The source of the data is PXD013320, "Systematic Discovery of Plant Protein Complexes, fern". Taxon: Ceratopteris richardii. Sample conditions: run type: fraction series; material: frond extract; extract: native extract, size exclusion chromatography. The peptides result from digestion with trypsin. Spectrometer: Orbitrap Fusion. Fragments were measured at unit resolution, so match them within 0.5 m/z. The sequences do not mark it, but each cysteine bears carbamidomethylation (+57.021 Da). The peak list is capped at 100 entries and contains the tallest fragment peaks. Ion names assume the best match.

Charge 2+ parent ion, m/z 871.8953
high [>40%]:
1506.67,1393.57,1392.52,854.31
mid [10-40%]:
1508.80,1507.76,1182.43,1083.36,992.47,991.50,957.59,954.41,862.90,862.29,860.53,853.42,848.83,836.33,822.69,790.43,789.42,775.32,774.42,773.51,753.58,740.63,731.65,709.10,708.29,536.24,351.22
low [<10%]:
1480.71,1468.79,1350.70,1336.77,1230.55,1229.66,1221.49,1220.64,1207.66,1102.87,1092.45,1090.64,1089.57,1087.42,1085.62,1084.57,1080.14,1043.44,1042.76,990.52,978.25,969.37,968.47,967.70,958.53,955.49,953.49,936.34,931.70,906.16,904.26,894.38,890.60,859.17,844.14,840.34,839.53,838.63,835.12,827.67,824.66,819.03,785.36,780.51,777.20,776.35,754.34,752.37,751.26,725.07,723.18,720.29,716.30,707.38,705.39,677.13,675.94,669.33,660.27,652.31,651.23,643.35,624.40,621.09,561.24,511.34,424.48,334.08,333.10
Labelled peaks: y4+ (536.24), y5+ +D (651.23), y6+ +G (708.29), y8+ +MD (954.41), y9+ +E (1083.36), y10+ +V (1182.43), y12+ +PI (1392.52), y13+ +N (1506.67), b3+ +VHN (351.22), b5+ +PI (561.24), b7+ +VE (789.42), b10+ +MDG (1092.45), b11+ +D (1207.66), y8-H2O+ (936.34), b3-H2O+ (333.10), b3-NH3+ (334.08), b6-NH3+ (643.35), precursor-H2O++ (862.90), y6+ M+1 (709.10), b7+ M+1 (790.43), y8+ M+1 (955.49), y12+ M+1 (1393.57), y13+ M+1 (1507.76)
Possible peptides:
1. VHNPIVEMDGDEMTR (prob. 99%)
Elemental formula: C71H115N21O26S2
Calculated mass: 1741.7764 Da
Mass error: -0.2 ppm
Intensity explained: 39%
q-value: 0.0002
Protein: Isocitrate dehydrogenase [NADP] (KP509_21G023100, A0A8T2SA62)
Position in protein: 9-23
Species: Ceratopteris richardii
Measured neutral mass: 1741.776 Da
Residues the ladder does not order: V1-H2, P4-I5, M8-D9, E12-R15